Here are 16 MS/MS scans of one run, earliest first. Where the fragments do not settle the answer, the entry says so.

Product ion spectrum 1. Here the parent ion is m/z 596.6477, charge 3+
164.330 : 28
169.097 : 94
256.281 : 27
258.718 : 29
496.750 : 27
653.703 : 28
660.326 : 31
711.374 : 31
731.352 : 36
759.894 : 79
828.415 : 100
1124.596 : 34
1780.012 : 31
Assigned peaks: 660.326 (y6), 828.415 (y8 +PA), 1124.596 (y11 +PAK), 711.374 (y14 2+ +PEA), 759.894 (y15 2+ +P), 169.097 (b2 +PA)
Candidate peptides:
1. PATPPEAPAKPAAETPSR [0.90]
Elemental formula: C78H126N22O26 | Order taken from the database: P1-A2, P5-A7, P8-K10, P11-A12, A13-R18

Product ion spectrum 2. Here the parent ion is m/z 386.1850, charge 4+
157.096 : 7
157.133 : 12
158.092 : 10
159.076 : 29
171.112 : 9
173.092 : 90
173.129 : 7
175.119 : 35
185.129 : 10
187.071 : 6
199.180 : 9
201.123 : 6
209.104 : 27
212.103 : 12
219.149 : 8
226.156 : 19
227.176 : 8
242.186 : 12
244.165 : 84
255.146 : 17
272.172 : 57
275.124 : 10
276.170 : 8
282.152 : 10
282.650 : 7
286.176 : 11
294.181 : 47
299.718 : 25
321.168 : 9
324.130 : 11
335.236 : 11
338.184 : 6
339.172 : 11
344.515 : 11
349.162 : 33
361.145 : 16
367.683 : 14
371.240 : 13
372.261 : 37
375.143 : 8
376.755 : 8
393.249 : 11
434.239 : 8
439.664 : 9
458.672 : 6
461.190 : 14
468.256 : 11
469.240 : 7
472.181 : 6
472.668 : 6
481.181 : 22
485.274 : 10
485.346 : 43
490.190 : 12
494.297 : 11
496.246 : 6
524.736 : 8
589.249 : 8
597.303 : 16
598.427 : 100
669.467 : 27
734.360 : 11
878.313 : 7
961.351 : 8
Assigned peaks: 294.181 (y2 +FK), 393.249 (y3 +V), 494.297 (y4 +T), 171.112 (b2 +GI), 276.170 (y2-H2O), 339.172 (b4-H2O)
Candidate peptides:
1. GIN[Deamidated]AHHQC[Carbamidomethyl]ETVFK [0.30]
2. GINAHHQ[Deamidated]C[Carbamidomethyl]ETVFK [0.10]

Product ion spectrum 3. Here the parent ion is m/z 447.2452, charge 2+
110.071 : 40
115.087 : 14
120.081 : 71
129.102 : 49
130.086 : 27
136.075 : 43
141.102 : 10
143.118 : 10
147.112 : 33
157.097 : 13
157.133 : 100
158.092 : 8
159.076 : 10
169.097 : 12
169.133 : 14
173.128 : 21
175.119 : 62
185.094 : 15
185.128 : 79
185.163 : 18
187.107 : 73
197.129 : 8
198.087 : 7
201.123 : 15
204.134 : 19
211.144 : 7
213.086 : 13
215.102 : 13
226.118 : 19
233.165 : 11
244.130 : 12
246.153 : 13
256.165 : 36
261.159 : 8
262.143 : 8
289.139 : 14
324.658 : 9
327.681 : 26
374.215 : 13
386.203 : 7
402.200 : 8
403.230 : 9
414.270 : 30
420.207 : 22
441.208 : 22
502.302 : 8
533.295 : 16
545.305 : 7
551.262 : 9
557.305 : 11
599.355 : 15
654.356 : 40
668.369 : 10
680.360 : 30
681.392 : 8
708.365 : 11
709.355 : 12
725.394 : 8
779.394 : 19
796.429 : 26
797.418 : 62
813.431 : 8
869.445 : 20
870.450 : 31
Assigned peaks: 147.112 (y1 +K), 796.429 (y7), 213.086 (b2 +PD), 289.139 (b5 2+ +LNH), 324.658 (b6 2+ +A), 129.102 (y1-H2O), 130.086 (y1-NH3), 185.094 (a2), 110.071 (imm. H)
Candidate peptides:
1. PDLNHAVK [0.70]

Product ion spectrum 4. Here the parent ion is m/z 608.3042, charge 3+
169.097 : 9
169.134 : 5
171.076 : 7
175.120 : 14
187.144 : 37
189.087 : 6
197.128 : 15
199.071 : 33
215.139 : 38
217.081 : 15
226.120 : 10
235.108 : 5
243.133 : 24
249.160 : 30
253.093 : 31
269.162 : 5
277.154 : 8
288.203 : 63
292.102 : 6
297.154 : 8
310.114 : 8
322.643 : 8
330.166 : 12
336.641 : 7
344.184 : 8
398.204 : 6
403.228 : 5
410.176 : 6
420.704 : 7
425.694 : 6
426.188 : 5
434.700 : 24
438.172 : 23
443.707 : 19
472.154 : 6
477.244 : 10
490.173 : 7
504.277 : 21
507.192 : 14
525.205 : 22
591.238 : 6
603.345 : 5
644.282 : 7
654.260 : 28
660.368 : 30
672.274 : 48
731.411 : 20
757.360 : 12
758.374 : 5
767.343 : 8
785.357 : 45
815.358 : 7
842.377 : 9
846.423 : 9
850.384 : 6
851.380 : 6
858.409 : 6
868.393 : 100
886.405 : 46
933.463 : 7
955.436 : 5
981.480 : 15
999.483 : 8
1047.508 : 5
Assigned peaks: 175.120 (y1 +R), 288.203 (y2 +I), 403.228 (y3 +D), 504.277 (y4 +T), 603.345 (y5 +V), 660.368 (y6 +G), 731.411 (y7 +A), 846.423 (y8 +D), 933.463 (y9 +S), 1047.508 (y10 +N), 277.154 (b2 +LY), 249.160 (a2), 226.120 (internal PAG), 297.154 (internal PAGA), 330.166 (internal TDI), 398.204 (internal PAGAT)
Candidate peptides:
1. LYPAGATTNSDAGVTDIR at M+1 [0.99]
Elemental formula: C77H124N22O29 | Order taken from the database: L1-Y2, P3-T8

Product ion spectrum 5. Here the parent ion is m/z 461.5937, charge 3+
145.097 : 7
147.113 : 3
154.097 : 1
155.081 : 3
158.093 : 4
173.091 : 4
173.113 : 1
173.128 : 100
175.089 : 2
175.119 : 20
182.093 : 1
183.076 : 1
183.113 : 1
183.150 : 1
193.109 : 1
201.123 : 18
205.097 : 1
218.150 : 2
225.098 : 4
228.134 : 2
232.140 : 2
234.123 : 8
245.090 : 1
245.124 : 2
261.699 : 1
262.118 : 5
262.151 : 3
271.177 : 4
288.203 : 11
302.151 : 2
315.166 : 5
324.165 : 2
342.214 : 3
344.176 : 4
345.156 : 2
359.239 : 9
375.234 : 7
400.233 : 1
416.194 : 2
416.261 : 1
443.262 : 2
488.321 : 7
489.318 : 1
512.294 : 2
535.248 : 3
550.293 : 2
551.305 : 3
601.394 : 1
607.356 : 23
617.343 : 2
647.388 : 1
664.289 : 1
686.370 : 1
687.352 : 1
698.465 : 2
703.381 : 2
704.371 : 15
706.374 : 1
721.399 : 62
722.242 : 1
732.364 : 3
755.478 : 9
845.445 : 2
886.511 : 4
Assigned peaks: 175.119 (y1 +R), 262.151 (y2 +S), 375.234 (y3 +L), 488.321 (y4 +L), 601.394 (y5 +L), 698.465 (y6 +P), 755.478 (y7 +G), 886.511 (y8 +M), 512.294 (y9 2+ +H), 173.091 (b2 +AT), 158.093 (y1-NH3), 245.124 (y2-NH3), 155.081 (b2-H2O), 145.097 (a2)
Candidate peptides:
1. ATVSHMGPLLLSR at M+1 [0.99]
Elemental formula: C60H104N18O17S | Order taken from the database: A1-T2, V3-S4

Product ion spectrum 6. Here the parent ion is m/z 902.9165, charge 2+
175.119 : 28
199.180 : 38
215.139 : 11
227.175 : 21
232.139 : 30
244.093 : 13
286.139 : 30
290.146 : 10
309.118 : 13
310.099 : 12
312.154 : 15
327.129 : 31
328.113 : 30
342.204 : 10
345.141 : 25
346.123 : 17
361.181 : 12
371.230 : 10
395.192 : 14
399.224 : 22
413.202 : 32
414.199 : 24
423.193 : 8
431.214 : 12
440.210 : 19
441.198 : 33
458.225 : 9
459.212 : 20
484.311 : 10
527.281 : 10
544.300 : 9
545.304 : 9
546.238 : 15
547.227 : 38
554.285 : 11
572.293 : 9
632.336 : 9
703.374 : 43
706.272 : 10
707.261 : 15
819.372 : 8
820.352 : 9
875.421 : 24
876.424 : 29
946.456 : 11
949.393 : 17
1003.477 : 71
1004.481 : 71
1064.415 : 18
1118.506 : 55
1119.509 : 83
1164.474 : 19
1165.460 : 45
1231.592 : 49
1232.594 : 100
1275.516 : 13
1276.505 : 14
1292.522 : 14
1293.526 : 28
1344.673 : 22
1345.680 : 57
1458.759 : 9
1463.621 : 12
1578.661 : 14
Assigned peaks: 175.119 (y1 +R), 290.146 (y2 +N[Deamidated]), 547.227 (y4 +PC[Carbamidomethyl]), 707.261 (y5 +C[Carbamidomethyl]), 820.352 (y6 +L), 949.393 (y7 +E), 1064.415 (y8 +D), 1165.460 (y9 +T), 1293.526 (y10 +Q), 1463.621 (y12 +GL), 1578.661 (y13 +D), 227.175 (b2 +IL), 342.204 (b3 +D), 399.224 (b4 +G), 1275.516 (y10-H2O), 1276.505 (y10-NH3), 199.180 (a2), 371.230 (a4), 286.139 (internal LDG), 327.129 (internal QTD-H2O), 328.113 (internal TDE-H2O), 345.141 (internal QTD), 346.123 (internal TDE), 414.199 (internal DGLQ), 458.225 (internal LQTD), 459.212 (internal TDEL)
Candidate peptides:
1. ILDGLQTDELC[Carbamidomethyl]PC[Carbamidomethyl]N[Deamidated]R [0.99]
Elemental formula: C73H121N21O28S2 | Order taken from the database: P12-C13

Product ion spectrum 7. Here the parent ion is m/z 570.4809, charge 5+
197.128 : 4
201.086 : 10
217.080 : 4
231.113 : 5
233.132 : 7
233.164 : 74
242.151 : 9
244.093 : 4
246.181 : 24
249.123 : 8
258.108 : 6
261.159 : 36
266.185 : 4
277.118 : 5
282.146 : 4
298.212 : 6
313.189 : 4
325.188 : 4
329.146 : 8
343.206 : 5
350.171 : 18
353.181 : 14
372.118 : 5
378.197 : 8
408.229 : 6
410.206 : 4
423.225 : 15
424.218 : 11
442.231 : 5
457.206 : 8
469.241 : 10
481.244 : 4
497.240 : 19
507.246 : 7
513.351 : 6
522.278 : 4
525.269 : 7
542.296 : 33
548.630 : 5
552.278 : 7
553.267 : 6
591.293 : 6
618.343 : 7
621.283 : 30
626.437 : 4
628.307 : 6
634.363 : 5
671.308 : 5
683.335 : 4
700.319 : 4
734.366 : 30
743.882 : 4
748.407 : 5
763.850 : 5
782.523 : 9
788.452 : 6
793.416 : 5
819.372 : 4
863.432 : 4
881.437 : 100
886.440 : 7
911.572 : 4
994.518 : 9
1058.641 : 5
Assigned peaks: 246.181 (y2 +VK), 618.343 (y6), 788.452 (y8 +GI), 793.416 (y15 2+), 886.440 (y17 2+ +N[Deamidated]A), 591.293 (y17 3+), 683.335 (y19 3+ +FE), 298.212 (b3 +ALL)
Candidate peptides:
1. ALLASSEEFEN[Deamidated]ASHHLADHGITVGDVK [0.50]

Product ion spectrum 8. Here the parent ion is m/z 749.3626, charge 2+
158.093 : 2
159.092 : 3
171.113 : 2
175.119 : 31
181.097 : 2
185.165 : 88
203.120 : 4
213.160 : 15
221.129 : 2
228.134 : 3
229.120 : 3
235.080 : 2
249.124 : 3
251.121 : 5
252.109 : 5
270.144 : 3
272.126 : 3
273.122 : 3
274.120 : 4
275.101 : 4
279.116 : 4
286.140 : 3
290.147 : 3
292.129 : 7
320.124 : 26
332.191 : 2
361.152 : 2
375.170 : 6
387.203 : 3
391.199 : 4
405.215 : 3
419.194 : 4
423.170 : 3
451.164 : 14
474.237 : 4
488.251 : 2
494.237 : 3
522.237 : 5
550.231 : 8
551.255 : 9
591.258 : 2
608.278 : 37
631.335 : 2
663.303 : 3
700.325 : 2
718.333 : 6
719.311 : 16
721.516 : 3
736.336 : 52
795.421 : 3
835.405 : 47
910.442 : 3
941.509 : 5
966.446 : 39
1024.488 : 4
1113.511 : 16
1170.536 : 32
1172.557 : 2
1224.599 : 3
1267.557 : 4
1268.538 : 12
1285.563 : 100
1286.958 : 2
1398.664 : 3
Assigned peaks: 175.119 (y1 +R), 290.147 (y2 +D), 494.237 (y4 +GF), 551.255 (y5 +G), 608.278 (y6 +G), 736.336 (y7 +Q), 835.405 (y8 +V), 966.446 (y9 +M), 1113.511 (y10 +F), 1170.536 (y11 +G), 1285.563 (y12 +N[Deamidated]), 213.160 (b2 +VI), 158.093 (y1-NH3), 273.122 (y2-NH3), 591.258 (y6-NH3), 718.333 (y7-H2O), 719.311 (y7-NH3), 1267.557 (y12-H2O), 1268.538 (y12-NH3), 185.165 (a2), 228.134 (internal VQ), 229.120 (internal IN[Deamidated]), 251.121 (internal FM-CO), 279.116 (internal FM), 286.140 (internal IN[Deamidated]G), 320.124 (internal N[Deamidated]GF), 451.164 (internal N[Deamidated]GFM)
Candidate peptides:
1. VIN[Deamidated]GFMVQGGGFDR [0.90]
Elemental formula: C66H100N18O20S | Order taken from the database: V1-I2, G11-F12

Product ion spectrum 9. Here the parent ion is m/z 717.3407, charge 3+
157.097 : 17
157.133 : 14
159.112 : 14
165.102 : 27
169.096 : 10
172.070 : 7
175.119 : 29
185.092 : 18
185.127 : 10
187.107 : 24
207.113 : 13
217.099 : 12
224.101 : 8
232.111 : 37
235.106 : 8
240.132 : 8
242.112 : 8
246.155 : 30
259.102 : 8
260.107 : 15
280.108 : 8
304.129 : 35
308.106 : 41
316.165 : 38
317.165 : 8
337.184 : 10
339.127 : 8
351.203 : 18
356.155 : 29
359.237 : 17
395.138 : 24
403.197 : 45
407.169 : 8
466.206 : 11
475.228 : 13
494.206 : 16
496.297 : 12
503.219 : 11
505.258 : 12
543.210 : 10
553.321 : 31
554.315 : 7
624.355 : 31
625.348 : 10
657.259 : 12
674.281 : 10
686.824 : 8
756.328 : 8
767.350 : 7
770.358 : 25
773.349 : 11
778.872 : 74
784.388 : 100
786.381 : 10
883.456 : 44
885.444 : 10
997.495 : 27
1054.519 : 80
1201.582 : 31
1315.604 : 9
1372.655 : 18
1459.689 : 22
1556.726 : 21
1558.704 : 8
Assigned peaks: 175.119 (y1 +R), 246.155 (y2 +A), 359.237 (y3 +I), 496.297 (y4 +H), 553.321 (y5 +G), 624.355 (y6 +A), 784.388 (y7 +C[Carbamidomethyl]), 883.456 (y8 +V), 997.495 (y9 +N), 1054.519 (y10 +G), 1201.582 (y11 +F), 1372.655 (y13 +GN), 686.824 (y13 2+), 1459.689 (y14 +S), 1556.726 (y15 +P), 778.872 (y15 2+), 187.107 (b2 +VS), 494.206 (b4 +FC[Carbamidomethyl]), 767.350 (y7-NH3), 770.358 (y15-NH3 2+), 169.096 (b2-H2O), 316.165 (b3-H2O), 159.112 (a2), 157.097 (internal PS-CO), 157.133 (internal IA-CO), 172.070 (internal GN), 185.092 (internal PS), 185.127 (internal IA), 207.113 (internal SF-CO), 217.099 (internal SF-H2O), 224.101 (internal PSG-H2O), 232.111 (internal C[Carbamidomethyl]V-CO), 235.106 (internal SF), 242.112 (internal PSG), 259.102 (internal SGN), 260.107 (internal C[Carbamidomethyl]V), 308.106 (internal FC[Carbamidomethyl]), 356.155 (internal PSGN), 395.138 (internal SFC[Carbamidomethyl])
Candidate peptides:
1. VSFC[Carbamidomethyl]VPSGNFGNVC[Carbamidomethyl]AGHIAR at M+1 [0.99]
Elemental formula: C92H141N29O27S2 | Order taken from the database: V1-S2, F3-C4, G8-N9

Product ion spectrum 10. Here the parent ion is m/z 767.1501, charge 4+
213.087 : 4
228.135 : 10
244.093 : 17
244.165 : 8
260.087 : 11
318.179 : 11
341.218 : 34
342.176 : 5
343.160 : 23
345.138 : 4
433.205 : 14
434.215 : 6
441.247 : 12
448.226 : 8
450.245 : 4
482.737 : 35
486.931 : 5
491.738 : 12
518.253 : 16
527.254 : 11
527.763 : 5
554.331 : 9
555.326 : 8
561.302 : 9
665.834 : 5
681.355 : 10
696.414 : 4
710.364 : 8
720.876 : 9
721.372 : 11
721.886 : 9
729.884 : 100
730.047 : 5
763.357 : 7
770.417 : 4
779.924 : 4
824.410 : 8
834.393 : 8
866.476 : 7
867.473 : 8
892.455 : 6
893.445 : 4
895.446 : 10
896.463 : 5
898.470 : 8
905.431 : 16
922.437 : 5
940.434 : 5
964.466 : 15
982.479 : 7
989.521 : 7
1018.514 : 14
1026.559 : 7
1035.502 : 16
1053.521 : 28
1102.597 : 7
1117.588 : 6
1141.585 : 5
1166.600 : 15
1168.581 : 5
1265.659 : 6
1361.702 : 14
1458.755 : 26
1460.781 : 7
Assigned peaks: 318.179 (y3 +GNK), 433.205 (y4 +N[Deamidated]), 561.302 (y5 +K), 763.357 (y7 +SD), 834.393 (y8 +A), 905.431 (y9 +A), 1018.514 (y10 +I), 1117.588 (y11 +V), 1361.702 (y13 +PF), 681.355 (y13 2+), 1458.755 (y14 +P), 729.884 (y14 2+), 486.931 (y14 3+), 896.463 (y27 3+), 450.245 (b5), 710.364 (b7 +M[Oxidation]L), 824.410 (b9 +GG), 895.446 (b10 +A), 448.226 (b10 2+), 982.479 (b11 +S), 491.738 (b11 2+), 1053.521 (b12 +A), 527.254 (b12 2+), 1166.600 (b13 +L), 1265.659 (b14 +V), 720.876 (y14-H2O 2+), 721.372 (y14-NH3 2+), 770.417 (y15-H2O 2+), 1141.585 (y23-NH3 2+), 964.466 (b11-H2O), 482.737 (b11-H2O 2+), 989.521 (b12-CH4SO), 1035.502 (b12-H2O), 518.253 (b12-H2O 2+), 1102.597 (b13-CH4SO), 892.455 (b19-H2O 2+), 228.135 (internal VQ), 244.093 (internal QD), 341.218 (internal LVQ), 343.160 (internal VQD), 345.138 (internal AASD), 441.247 (internal VPPF), 554.331 (internal PPFVI)
Candidate peptides:
1. IGAHAM[Oxidation]LGGASALVQDVPPFVIAASDKN[Deamidated]GNK [0.95]
Elemental formula: C134H217N37O43S | Order taken from the database: I1-H4, M6-L7, Q15-V17, P19-F20, S25-D26, G29-K31

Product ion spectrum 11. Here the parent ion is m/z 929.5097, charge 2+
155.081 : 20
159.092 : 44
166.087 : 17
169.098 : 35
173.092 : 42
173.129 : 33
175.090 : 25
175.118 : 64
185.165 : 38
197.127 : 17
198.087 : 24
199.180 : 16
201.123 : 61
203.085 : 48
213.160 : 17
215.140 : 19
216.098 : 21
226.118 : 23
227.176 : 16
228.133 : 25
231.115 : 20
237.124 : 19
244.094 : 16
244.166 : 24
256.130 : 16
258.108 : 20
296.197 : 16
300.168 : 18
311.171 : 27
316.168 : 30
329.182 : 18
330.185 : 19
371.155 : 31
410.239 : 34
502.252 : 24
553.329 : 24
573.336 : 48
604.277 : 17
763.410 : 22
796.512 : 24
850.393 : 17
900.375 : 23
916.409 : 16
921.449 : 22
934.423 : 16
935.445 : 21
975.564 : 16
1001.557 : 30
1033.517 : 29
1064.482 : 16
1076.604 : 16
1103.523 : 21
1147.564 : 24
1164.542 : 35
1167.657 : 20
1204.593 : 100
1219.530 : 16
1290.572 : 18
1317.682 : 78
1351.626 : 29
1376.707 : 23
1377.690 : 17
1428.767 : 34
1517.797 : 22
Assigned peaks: 175.118 (y1 +R), 573.336 (y5), 1033.517 (y9), 1147.564 (y10 +N), 1204.593 (y11 +G), 1317.682 (y12 +I), 1517.797 (y14 +SI), 213.160 (b2 +LV), 410.239 (b4-H2O), 185.165 (a2), 311.171 (internal QSI-H2O), 329.182 (internal QSI)
Candidate peptides:
1. LVQSIIGNTMLN[Deamidated]GEVIR [0.95]
Elemental formula: C80H140N22O26S | Order taken from the database: L1-V2, S4-I5, T9-N12, G13-I16

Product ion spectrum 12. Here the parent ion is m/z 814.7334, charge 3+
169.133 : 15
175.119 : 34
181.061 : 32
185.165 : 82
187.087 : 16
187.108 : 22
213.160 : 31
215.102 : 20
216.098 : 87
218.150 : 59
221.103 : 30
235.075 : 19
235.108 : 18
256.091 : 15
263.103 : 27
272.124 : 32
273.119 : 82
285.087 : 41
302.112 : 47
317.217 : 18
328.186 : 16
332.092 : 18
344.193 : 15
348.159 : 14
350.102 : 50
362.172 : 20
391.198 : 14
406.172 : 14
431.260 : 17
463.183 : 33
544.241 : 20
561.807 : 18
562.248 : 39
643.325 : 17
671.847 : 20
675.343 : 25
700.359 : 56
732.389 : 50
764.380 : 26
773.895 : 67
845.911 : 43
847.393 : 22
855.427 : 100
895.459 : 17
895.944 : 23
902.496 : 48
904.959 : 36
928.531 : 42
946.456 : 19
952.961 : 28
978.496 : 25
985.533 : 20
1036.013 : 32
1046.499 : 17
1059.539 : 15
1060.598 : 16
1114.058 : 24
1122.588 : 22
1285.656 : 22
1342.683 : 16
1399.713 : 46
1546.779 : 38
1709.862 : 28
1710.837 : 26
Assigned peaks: 175.119 (y1 +R), 928.531 (y8), 561.807 (y9 2+ +H[Carbamidomethyl]), 1342.683 (y11 +GY), 671.847 (y11 2+), 1399.713 (y12 +G), 700.359 (y12 2+), 1546.779 (y13 +F), 773.895 (y13 2+), 1709.862 (y14 +Y), 855.427 (y14 2+), 904.959 (y15 2+ +V), 978.496 (y16 2+ +F), 1036.013 (y17 2+ +D), 1114.058 (y19 2+ +GV), 216.098 (b2 +SQ), 273.119 (b3 +G), 256.091 (b3-NH3), 187.108 (internal VD-CO), 215.102 (internal VD), 235.108 (internal DF-CO), 263.103 (internal DF), 272.124 (internal GVD), 362.172 (internal VDF)
Candidate peptides:
1. SQGVDFVYFGGYH[Carbamidomethyl]PEMGLLLR [0.70]

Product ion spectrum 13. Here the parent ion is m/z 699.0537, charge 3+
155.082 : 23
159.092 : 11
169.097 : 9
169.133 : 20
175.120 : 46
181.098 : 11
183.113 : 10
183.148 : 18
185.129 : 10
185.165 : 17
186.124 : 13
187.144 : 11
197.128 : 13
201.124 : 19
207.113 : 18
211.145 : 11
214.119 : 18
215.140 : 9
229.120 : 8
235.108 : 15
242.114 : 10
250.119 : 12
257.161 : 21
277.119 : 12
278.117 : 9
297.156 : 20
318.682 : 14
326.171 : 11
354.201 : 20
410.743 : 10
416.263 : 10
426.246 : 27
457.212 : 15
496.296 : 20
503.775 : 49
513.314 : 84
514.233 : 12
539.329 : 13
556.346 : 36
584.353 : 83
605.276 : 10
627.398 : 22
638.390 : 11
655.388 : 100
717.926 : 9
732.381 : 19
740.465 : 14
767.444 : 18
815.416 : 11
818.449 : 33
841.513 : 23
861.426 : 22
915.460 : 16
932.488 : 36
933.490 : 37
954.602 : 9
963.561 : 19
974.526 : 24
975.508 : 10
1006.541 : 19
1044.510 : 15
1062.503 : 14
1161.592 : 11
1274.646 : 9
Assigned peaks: 175.120 (y1 +R), 732.381 (y6), 861.426 (y7 +E), 974.526 (y8 +L), 318.682 (b5 2+), 354.201 (b6 2+ +A), 410.743 (b7 2+ +L), 1006.541 (b9 +AD), 503.775 (b9 2+)
Candidate peptides:
1. RQLHTALADILESVEELR at M+2 [0.90]
Elemental formula: C90H153N27O30 | Order taken from the database: R1-T5, A8-D9, S13-L17

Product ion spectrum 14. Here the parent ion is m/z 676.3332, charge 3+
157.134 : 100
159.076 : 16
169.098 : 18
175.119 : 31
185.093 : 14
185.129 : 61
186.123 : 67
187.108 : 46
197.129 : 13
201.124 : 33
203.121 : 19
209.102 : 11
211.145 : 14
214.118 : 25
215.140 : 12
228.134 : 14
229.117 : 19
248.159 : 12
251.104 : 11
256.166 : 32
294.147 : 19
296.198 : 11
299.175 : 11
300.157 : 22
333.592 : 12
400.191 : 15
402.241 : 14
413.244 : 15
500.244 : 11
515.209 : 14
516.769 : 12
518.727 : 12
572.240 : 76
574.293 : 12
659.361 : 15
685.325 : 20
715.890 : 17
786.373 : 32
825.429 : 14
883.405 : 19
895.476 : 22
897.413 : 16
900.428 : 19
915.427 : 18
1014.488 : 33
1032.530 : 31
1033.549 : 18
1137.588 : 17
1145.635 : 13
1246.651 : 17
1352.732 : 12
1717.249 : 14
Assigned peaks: 175.119 (y1 +R), 400.191 (y4 +N[Ammonia-loss]GA), 572.240 (y6 +GD), 685.325 (y7 +L), 786.373 (y8 +T), 915.427 (y9 +E), 1014.488 (y10 +V), 228.134 (b3 +VGA), 900.428 (b10), 897.413 (y9-H2O), 883.405 (b10-NH3)
Candidate peptides:
1. VGADAMNLGAIVETLGDN[Ammonia-loss]GAR [0.40]

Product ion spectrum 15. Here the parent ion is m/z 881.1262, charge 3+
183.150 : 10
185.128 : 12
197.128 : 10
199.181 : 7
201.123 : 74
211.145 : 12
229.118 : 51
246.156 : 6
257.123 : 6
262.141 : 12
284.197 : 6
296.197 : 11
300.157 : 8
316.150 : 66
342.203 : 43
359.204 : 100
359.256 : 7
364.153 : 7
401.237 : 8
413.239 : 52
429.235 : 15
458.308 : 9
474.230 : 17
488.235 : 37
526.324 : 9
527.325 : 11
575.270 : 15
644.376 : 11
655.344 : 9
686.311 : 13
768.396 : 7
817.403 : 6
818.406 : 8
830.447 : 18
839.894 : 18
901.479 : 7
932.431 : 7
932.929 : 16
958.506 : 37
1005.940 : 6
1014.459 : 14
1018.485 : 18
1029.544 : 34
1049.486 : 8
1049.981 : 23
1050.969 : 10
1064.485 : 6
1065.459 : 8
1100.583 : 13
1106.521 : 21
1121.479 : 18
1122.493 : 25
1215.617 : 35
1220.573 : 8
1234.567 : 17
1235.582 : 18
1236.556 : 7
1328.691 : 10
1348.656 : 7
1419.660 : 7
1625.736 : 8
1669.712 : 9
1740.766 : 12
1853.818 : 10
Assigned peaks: 246.156 (y2 +AR), 458.308 (y4 +VI), 644.376 (y6 +AD), 830.447 (y7 +W), 901.479 (y8 +A), 958.506 (y9 +G), 1029.544 (y10 +A), 1100.583 (y11 +A), 1215.617 (y12 +N[Deamidated]), 1328.691 (y13 +L), 229.118 (b2 +VE), 300.157 (b3 +A), 655.344 (b7), 818.406 (b8 +Y), 1018.485 (b10 +EA), 201.123 (a2), 257.123 (internal AGQ), 284.197 (internal VIA), 296.197 (internal PVV), 364.153 (internal YEA)
Candidate peptides:
1. VEAGQAVYEAPVVLN[Deamidated]AAGAWADVIAR [0.90]
Elemental formula: C119H185N31O37 | Order taken from the database: V1-E2, G4-V7, E9-A10, P11-V13, A21-D22, V23-I24, A25-R26

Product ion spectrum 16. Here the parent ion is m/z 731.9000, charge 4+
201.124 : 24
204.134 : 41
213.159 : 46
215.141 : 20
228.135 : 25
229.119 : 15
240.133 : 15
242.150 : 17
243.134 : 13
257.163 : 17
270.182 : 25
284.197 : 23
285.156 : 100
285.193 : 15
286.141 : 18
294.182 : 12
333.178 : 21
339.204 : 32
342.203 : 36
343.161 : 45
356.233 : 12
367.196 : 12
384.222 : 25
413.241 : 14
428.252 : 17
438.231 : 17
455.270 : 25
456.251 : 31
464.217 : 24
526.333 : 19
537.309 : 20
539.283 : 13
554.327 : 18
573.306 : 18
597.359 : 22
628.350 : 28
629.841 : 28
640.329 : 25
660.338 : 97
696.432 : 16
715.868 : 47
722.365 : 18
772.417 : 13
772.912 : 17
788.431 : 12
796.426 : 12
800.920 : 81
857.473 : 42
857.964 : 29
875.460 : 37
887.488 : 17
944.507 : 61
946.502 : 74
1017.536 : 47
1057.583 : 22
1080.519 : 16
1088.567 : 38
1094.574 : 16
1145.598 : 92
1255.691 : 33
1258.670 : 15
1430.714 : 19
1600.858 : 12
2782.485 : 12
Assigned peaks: 204.134 (y2 +GK), 333.178 (y3 +E), 464.217 (y4 +M), 660.338 (y6 +PV), 788.431 (y7 +K), 875.460 (y8 +S), 438.231 (y8 2+), 946.502 (y9 +A), 1017.536 (y10 +A), 1088.567 (y11 +A), 1145.598 (y12 +G), 573.306 (y12 2+), 1258.670 (y13 +I), 629.841 (y13 2+), 1430.714 (y15 +GD), 715.868 (y15 2+), 772.417 (y16 2+ +L), 1600.858 (y17 +G), 800.920 (y17 2+), 857.473 (y18 2+ +L), 285.156 (b3 +GNL), 384.222 (b4 +V), 455.270 (b5 +A), 554.327 (b6 +V), 367.196 (b4-NH3), 537.309 (b6-NH3), 1094.574 (b12-H2O), 257.163 (a3), 526.333 (a6), 201.124 (internal DI-CO), 213.159 (internal LV), 215.141 (internal IT), 228.135 (internal NL), 229.119 (internal DI), 242.150 (internal IGA), 270.182 (internal VAV), 284.197 (internal LVA), 286.141 (internal LGD), 343.161 (internal GLGD)
Candidate peptides:
1. GNLVAVITN[Deamidated]GTAVLGLGDIGAAASKPVMEGK [0.90]
Elemental formula: C127H218N34O42S | Order taken from the database: G1-L3, I7-V13, G17-D18, P26-V27, G30-K31

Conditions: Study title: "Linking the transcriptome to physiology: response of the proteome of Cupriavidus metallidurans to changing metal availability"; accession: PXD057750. Sample: Cupriavidus metallidurans CH34. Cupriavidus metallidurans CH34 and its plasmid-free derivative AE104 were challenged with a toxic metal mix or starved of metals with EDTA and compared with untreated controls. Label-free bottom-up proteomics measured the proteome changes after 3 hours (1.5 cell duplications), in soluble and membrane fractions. Ultrasonication, ultracentrifugation into soluble and membrane fractions, SP3 digestion with trypsin/Lys-C, C18 cleanup; 180 min nanoLC gradient, Orbitrap Exploris 480 with FAIMS, label-free. For digestion, trypsin was used. Spectra were recorded on Orbitrap Exploris 480 using HCD fragmentation.